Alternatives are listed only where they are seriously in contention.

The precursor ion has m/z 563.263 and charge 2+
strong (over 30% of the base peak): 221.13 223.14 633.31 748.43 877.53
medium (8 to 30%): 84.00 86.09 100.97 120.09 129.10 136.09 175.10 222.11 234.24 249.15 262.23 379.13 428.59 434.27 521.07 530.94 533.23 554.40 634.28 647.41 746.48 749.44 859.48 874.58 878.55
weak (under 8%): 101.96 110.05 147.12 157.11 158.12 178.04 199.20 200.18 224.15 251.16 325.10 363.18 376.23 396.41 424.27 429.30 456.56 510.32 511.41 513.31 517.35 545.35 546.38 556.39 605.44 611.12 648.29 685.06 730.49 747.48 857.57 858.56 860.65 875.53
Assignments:
- 175.10: y1
- 262.23: y2
- 633.31: y6
- 748.43: y7
- 877.53: y8
- 249.15: b2
- 157.11: y1-H2O
- 158.12: y1-NH3
- 859.48: y8-H2O
- 221.13: a2
- 554.40: prec-H2O^2+
- 86.09: imm L/I
- 120.09: imm F
- 634.28: y6 13C
- 749.44: y7 13C
- 860.65: y8-H2O 13C
- 878.55: y8 13C
Best match: TFEDGSNISR
Posterior probability: 99%
Monoisotopic mass: 1124.5098 Da
Intensity explained: 51%
Backbone bonds with an ion: 5 of 9
From protein: Kinesin heavy chain, putative (TGME49_273560, A0A125YU28)
Position in protein: 311-320
Observed mass: 1124.511 Da

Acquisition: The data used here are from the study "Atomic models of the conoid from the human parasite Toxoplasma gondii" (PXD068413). Sample organism: Toxoplasma gondii. Proteolysis: trypsin. Note that the instrument was Orbitrap Eclipse. Expect fragment mass errors of up to 0.5 m/z.